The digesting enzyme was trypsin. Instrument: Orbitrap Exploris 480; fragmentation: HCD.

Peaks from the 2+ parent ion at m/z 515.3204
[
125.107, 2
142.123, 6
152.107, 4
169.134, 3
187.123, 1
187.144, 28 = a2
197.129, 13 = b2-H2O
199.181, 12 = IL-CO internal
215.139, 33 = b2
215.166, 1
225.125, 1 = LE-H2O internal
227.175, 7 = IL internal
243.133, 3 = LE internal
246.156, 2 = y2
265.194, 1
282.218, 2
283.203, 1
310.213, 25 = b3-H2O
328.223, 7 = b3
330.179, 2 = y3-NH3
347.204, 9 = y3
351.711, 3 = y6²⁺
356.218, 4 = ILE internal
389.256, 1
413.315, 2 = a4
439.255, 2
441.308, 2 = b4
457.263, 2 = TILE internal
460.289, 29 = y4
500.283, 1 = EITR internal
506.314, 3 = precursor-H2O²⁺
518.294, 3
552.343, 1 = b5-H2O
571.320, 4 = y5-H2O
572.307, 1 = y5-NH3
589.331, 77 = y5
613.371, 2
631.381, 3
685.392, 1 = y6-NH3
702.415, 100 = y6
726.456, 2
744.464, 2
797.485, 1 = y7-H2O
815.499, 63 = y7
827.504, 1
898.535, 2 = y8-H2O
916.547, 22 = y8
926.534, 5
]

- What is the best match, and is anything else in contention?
  - LTILEITRA, 99%

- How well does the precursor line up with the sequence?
  The error is +3.2 ppm, given a calculated m/z of 515.3188.